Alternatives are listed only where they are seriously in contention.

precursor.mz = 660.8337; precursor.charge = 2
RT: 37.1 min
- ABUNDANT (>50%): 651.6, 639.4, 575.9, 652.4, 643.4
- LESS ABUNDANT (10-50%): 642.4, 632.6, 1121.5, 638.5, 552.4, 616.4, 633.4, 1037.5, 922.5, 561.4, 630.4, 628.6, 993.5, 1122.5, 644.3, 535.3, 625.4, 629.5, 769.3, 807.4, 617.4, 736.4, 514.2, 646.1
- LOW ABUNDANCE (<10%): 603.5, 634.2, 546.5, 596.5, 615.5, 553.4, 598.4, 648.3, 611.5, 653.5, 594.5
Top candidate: AQQADAALEEFK
Conf.: fairly confident
Mods: none; Calculated mass: 1319.6357 Da; Matched intensity: 35%; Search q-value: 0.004; Measured neutral mass: 1319.653 Da; Specificity: one end was not made by the enzyme; Residues the ladder does not order: A7-L8, E9-K12
Assigned peaks:
ion	m/z
precursor-H2O(2+)	651.6
y10	1121.5
y4	552.4
y8	922.5
y10(2+)	561.4
y9	993.5
y10+i	1122.5
y4-NH3	535.3
y11(2+)	625.4
b8	769.3
y7	807.4
y6	736.4
b5	514.2
y4+i	553.4
y5-NH3	648.3

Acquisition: Recorded for this sample: run type: standard; material: synthetic tryptic peptide pool. Instrument: Orbitrap Fusion ETD; fragmentation: CID. The fragment scans are low resolution (about ±0.5 m/z). The sample consists of synthetic peptides.